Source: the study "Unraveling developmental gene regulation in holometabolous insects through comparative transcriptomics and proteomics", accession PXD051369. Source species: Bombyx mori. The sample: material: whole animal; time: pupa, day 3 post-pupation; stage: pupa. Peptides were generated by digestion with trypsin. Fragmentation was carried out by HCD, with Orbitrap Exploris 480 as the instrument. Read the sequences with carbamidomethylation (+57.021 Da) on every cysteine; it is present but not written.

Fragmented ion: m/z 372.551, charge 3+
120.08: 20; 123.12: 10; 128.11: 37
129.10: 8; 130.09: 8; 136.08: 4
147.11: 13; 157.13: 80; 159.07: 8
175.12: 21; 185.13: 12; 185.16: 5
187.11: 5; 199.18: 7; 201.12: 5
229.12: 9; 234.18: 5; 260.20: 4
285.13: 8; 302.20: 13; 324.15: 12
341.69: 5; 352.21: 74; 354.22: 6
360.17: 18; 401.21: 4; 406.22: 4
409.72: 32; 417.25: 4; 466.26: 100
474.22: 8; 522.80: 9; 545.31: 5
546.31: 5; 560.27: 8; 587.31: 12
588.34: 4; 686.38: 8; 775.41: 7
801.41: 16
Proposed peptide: AIIDVLCRR
Assignment confidence: high
Modified residues: only the fixed ones; Formula: C47H86N16O13S; Theoretical neutral mass: 1114.6281 Da; Explained intensity: 63%; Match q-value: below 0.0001; Order not fixed by the main ion series: V5-R8
Fragment assignments: 175.12 = y1 | 352.21 = y5^2+ | 409.72 = y6^2+ | 466.26 = y7^2+ | 522.80 = y8^2+ | 185.13 = b2 | 474.22 = y3-17 | 587.31 = y4-17 | 686.38 = y5-17 | 801.41 = y6-17 | 401.21 = y6-17^2+ | 157.13 = a2 | 201.12 = ID-28 internal | 229.12 = ID internal